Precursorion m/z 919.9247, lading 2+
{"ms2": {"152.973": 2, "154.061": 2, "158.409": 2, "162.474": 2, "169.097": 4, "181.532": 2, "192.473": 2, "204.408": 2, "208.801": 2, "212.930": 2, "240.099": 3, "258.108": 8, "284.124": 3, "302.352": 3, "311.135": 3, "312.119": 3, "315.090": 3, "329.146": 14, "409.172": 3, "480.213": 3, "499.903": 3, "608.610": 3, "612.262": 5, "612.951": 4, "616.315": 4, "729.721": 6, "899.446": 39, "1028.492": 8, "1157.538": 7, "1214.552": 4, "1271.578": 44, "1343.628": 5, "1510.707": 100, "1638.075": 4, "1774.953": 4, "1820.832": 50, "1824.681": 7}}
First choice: QEAPAAGGEEPWGQQQR - 0.99
Mods: none
Calculated mass: 1837.8343 Da
Bond coverage: 8 of 16
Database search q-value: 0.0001
Source protein: Protein HEXIM1 (Hexim1, Q8R409)
Location: 127-143
Neutral mass: 1837.835 Da
Order not shown by the fragments: Q1-E2, P4-A6, P11-W12, G13-R17
Ions assigned: y5 = 616.315, y7 = 899.446, y8 = 1028.492, y9 = 1157.538, y10 = 1214.552, y11 = 1271.578, y14 = 1510.707, b2 = 258.108, b3 = 329.146, b2-H2O = 240.099, b3-H2O = 311.135, b3-NH3 = 312.119, b4-NH3 = 409.172, b5-NH3 = 480.213, internal-AP = 169.097

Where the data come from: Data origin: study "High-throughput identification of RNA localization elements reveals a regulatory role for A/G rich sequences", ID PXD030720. Organism of origin: Mus musculus. The sample: material: RNA pull-down eluate from differentiated neuronal cell lysate; extract: desthiobiotinylated RNA affinity purification. The sample was digested using trypsin. Instrument = Q Exactive HF. Charge deconvolution was applied to those fragments whose charge was readable.